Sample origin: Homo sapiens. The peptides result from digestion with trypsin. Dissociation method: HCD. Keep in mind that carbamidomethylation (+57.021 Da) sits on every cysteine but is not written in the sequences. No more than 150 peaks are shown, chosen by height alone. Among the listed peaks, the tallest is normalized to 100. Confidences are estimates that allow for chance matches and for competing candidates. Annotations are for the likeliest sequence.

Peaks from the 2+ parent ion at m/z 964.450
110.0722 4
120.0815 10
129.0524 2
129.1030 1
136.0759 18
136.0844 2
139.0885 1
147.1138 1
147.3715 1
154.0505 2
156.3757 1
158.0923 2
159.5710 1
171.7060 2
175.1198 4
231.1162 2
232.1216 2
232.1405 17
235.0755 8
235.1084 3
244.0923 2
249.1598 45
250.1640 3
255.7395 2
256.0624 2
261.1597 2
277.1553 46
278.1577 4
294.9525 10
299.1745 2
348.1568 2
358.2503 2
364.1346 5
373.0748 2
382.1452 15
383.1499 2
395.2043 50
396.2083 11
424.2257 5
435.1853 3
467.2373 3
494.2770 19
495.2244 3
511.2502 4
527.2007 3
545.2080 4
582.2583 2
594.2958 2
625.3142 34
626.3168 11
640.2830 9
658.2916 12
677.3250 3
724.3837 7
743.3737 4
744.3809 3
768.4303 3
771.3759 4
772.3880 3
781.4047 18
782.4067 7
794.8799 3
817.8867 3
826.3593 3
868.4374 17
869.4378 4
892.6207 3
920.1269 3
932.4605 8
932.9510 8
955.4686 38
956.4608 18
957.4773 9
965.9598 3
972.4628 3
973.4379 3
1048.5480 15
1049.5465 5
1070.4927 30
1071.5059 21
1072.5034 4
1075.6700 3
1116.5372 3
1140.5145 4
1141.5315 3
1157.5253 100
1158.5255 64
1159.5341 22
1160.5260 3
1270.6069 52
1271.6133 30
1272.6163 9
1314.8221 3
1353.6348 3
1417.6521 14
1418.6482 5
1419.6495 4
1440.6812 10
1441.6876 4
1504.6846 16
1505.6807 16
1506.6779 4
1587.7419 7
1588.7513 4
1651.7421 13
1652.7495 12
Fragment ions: y1 +R = 175.1198 | y2 +G = 232.1405 | y3 +Y = 395.2043 | y4 +V = 494.2770 | y5 +M = 625.3142 | y6 +V = 724.3837 | y7 +G = 781.4047 | y8 +S = 868.4374 | y9 +S = 955.4686 | y10 +D = 1070.4927 | y11 +S = 1157.5253 | y12 +I = 1270.6069 | y13 +M[+15.9949] = 1417.6521 | y14 +S = 1504.6846 | y15 +F = 1651.7421 | b2 +YI = 277.1553 | b3 +F = 424.2257 | b4 +S = 511.2502 | b5 +M[+15.9949] = 658.2916 | b6 +I = 771.3759 | b8 +SD = 973.4379 | y1-NH3 = 158.0923 | y11-NH3 = 1140.5145 | y14-CH4SO = 1440.6812 | y15-CH4SO = 1587.7419 | b5-CH4SO = 594.2958 | b5-H2O = 640.2830 | a2 = 249.1598 | internal VM = 231.1162 | internal SM[+15.9949] = 235.0755 | internal FS = 235.1084 | internal IF = 261.1597 | internal SM[+15.9949]I = 348.1568 | internal FSM[+15.9949]-H2O = 364.1346 | internal FSM[+15.9949] = 382.1452 | internal IFSM[+15.9949] = 495.2244 | Imm-F = 120.0815 | Imm-Y = 136.0759 | a2+i = 250.1640 | b2+i = 278.1577 | internal FSM[+15.9949]+i = 383.1499 | y3+i = 396.2083 | y5+i = 626.3168 | y7+i = 782.4067 | y8+i = 869.4378 | y11+i = 1158.5255 | y11+2i = 1159.5341 | y12+i = 1271.6133 | y12+2i = 1272.6163 | y13+i = 1418.6482 | y13+2i = 1419.6495 | y14-CH4SO+i = 1441.6876 | y14+i = 1505.6807 | y14+2i = 1506.6779 | y15-CH4SO+i = 1588.7513 | y15+i = 1652.7495
Proposed sequence: YIFSM[+15.9949]ISDSSGVMVYGR
Assignment confidence: 99%
Mods: oxidation on M5; Formula: C85H130N20O27S2; Measured neutral mass: 1926.885 Da; Order taken from the database: Y1-I2